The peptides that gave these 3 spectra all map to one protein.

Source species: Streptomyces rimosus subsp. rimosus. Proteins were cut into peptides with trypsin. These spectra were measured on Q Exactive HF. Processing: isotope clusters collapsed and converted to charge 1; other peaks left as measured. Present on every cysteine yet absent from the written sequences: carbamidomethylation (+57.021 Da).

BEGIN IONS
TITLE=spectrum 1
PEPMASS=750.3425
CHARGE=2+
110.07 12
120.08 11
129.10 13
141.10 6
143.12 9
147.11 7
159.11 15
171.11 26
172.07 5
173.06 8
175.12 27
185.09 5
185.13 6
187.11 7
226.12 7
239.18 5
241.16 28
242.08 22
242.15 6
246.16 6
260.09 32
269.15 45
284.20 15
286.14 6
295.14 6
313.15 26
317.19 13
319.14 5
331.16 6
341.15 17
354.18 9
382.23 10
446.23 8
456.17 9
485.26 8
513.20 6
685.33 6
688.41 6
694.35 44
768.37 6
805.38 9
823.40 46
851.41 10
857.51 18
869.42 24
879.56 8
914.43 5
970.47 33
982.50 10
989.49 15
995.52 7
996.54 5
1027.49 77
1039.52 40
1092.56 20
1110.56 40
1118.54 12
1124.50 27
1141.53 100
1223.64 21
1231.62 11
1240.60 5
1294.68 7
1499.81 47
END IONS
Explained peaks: 175.12 y1 +R, 246.16 y2 +A, 317.19 y3 +A, 446.23 y4 +E, 694.35 y6 +FT, 823.40 y7 +E, 970.47 y8 +F, 1027.49 y9 +G, 1141.53 y10 +N, 1240.60 y11 +V, 173.06 b2 +GD, 260.09 b3 +S, 805.38 y7-H2O, 1124.50 y10-NH3, 242.08 b3-H2O, 341.15 b4-H2O, 456.17 b5-NH3, 513.20 b6-NH3, 159.11 int(SV-CO), 172.07 int(NG), 187.11 int(SV), 319.14 int(NGF), 120.08 imm F
Proposed sequence: GDSVNGFEFTEAAR
Certainty: 0.99
Alternatives: none

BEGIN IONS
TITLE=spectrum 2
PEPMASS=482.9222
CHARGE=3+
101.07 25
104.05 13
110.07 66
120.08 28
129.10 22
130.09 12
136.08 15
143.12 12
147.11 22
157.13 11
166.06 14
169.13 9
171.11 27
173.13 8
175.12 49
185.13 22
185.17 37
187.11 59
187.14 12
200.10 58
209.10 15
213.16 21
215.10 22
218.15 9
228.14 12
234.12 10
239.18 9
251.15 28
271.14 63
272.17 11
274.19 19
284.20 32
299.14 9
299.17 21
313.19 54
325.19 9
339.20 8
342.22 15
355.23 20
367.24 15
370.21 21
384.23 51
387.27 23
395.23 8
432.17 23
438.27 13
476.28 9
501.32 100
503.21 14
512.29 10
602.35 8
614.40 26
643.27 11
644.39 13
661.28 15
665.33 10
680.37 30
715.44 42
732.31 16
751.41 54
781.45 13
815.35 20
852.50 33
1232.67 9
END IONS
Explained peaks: 175.12 y1 +R, 274.19 y2 +V, 387.27 y3 +L, 501.32 y4 +N, 614.40 y5 +L, 715.44 y6 +T, 339.20 y10(3+), 432.17 b3 +MYH, 503.21 b4 +A, 661.28 b6 +SA, 732.31 b7 +A, 643.27 b6-H2O, 815.35 b8-H2O, 104.05 imm M, 110.07 imm H, 136.08 imm Y
Proposed sequence: MYHASAATLNLVR
Certainty: 0.99
Alternatives: none

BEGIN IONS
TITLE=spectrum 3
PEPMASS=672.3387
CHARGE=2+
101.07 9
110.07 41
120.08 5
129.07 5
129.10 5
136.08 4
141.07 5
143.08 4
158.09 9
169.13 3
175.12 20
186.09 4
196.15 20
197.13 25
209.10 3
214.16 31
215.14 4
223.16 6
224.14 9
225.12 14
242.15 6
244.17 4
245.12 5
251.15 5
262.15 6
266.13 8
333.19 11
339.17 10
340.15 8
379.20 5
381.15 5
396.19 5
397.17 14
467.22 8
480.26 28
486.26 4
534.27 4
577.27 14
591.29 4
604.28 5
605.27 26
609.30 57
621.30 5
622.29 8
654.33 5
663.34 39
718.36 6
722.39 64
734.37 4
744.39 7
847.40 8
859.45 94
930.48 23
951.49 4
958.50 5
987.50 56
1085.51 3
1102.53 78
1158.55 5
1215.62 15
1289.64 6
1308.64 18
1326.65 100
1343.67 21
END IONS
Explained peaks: 175.12 y1 +R, 262.15 y2 +S, 333.19 y3 +A, 480.26 y4 +F, 609.30 y5 +E, 722.39 y6 +I, 859.45 y7 +H, 930.48 y8 +A, 987.50 y9 +G, 1102.53 y10 +D, 1215.62 y11 +L, 242.15 b2 +QL, 622.29 b6, 158.09 y1-NH3, 245.12 y2-NH3, 591.29 y5-H2O, 1085.51 y10-NH3, 224.14 b2-H2O, 225.12 b2-NH3, 339.17 b3-H2O, 340.15 b3-NH3, 396.19 b4-H2O, 397.17 b4-NH3, 467.22 b5-H2O, 604.28 b6-H2O, 605.27 b6-NH3, 718.36 b7-NH3, 847.40 b8-NH3, 101.07 a1, 214.16 a2, 663.34 parent-H2O(2+), 1343.67 parent, 129.07 int(GA), 209.10 int(AH), 223.16 int(HI-CO), 251.15 int(HI), 266.13 int(GAH), 381.15 int(DGAH), 110.07 imm H, 120.08 imm F
Proposed sequence: QLDGAHIEFASR
Certainty: 0.99
Alternatives: none

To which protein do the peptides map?
Phospho-2-dehydro-3-deoxyheptonate aldolase (aroH2, A0ABY3Z8L0).

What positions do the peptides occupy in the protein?
GDSVNGFEFTEAAR (138-151), MYHASAATLNLVR (161-173), QLDGAHIEFASR (273-284).

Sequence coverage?
Of 449 residues, they cover 39 (9%).